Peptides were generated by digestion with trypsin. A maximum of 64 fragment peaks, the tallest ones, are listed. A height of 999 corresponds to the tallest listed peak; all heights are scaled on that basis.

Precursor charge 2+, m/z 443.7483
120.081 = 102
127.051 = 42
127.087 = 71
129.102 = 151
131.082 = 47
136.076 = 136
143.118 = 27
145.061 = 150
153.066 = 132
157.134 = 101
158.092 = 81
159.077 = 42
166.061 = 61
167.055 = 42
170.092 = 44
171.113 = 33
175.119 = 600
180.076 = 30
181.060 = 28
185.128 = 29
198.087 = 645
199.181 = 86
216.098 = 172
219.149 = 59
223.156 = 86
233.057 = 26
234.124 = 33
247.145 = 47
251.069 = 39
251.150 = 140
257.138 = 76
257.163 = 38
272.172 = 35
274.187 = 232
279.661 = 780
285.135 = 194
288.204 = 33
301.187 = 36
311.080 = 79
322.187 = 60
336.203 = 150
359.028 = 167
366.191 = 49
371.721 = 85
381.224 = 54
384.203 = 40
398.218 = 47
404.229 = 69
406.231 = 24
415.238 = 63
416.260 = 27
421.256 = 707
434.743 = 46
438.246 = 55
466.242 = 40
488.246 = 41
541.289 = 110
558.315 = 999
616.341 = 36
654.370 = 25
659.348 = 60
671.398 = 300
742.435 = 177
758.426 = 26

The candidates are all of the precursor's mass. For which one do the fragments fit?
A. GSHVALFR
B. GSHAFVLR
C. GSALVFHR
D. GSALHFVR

D: GSALHFVR. Tally of matched b and y ions: 6 for A, 6 for B, 10 for C and 13 for D.

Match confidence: very high
Labelled peaks: 175.119: y1 | 274.187: y2 | 421.256: y3 | 558.315: y4 | 279.661: y4(2+) | 671.398: y5 | 336.203: y5(2+) | 742.435: y6 | 371.721: y6(2+) | 415.238: y7(2+) | 145.061: b2 | 216.098: b3 | 466.242: b5 | 158.092: y1-NH3 | 257.163: y2-NH3 | 404.229: y3-NH3 | 541.289: y4-NH3 | 654.370: y5-NH3 | 406.231: y7-H2O(2+) | 127.051: b2-H2O | 198.087: b3-H2O | 438.246: a5 | 434.743: precursor-H2O(2+) | 131.082: internal-SA-CO | 157.134: internal-AL-CO | 159.077: internal-SA | 185.128: internal-AL | 219.149: internal-FV-CO | 223.156: internal-LH-CO | 247.145: internal-FV | 251.150: internal-LH | 257.138: internal-HF-CO | 285.135: internal-HF | 322.187: internal-ALH | 384.203: internal-HFV | 398.218: internal-LHF | 120.081: immonium F